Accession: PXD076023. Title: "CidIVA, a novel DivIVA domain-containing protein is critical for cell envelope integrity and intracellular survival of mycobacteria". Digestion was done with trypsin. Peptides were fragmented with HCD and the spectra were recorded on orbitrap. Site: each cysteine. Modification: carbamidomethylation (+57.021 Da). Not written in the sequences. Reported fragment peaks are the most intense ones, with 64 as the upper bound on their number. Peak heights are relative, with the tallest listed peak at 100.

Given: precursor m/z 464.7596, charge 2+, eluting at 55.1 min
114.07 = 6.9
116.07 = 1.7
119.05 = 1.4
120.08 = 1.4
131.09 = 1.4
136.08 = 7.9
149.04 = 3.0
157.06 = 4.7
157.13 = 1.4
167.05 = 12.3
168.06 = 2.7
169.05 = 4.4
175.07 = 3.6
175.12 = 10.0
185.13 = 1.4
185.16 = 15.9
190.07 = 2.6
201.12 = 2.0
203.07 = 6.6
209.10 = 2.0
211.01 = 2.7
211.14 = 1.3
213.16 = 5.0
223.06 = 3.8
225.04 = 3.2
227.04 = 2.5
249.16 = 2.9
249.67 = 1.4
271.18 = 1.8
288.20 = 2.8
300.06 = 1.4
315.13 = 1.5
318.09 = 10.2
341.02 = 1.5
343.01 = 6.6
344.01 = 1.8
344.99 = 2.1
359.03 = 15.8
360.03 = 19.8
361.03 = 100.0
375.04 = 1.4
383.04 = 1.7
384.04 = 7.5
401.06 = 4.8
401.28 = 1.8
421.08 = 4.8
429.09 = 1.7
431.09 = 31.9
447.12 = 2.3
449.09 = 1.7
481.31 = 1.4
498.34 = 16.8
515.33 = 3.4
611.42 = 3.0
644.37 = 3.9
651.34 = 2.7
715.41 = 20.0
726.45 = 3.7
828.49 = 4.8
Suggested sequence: SDDLPIIR (99%)
Modified residues: none
Chemical formula: C40H69N11O14
Precursor mass error: +2.3 ppm
Bonds covered: 6 of 7
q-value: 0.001
Order not shown by the fragments: S1-D2
Annotation: 175.12 y1 +R, 288.20 y2 +I, 401.28 y3 +I, 498.34 y4 +P, 249.67 y4++, 611.42 y5 +L, 726.45 y6 +D, 203.07 b2 +SD, 318.09 b3 +D, 271.18 y2-NH3, 481.31 y4-NH3, 175.07 a2
Another precursor seems to contribute: VLAENLLR, 2+, precursor 464.28. Ions: 213.16 b2, 515.33 y4, 644.37 y5, 715.41 y6, 828.49 y7